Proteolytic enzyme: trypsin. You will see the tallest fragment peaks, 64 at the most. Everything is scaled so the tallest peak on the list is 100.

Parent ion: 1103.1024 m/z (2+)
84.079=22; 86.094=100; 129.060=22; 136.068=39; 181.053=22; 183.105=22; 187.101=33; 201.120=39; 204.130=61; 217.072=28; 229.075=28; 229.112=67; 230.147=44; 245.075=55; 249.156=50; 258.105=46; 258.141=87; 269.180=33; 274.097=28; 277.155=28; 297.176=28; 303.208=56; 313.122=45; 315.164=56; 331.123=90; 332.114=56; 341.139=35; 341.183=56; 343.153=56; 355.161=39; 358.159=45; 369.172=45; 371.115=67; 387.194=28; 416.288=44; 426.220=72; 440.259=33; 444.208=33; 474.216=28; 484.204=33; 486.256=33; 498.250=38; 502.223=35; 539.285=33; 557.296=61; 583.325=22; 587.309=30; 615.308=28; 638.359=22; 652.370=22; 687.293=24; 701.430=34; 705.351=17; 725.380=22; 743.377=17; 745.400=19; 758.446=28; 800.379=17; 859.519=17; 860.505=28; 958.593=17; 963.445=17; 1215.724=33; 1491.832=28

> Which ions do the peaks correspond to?
L/I immonium (86.094) | y2-NH3 (187.101) | a2 (201.120) | y2 (204.130) | b2 (229.112) | y3 (303.208) | int(DES) (332.114) | b3 (358.159) | int(ESGI) (387.194) | y4 (416.288) | b5-H2O (484.204) | b5 (502.223) | a6 (587.309) | b6 (615.308) | y7 (701.430) | y8 (758.446) | y9 (859.519) | y10 (958.593) | y13 (1215.724) | y15 (1491.832)

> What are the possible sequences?
LDESGIVYIGAEVTGGDILVGK
Confidence in the match: firm, 99%

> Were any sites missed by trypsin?
None were missed.

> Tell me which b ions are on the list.
b2, b3, b5 and b6.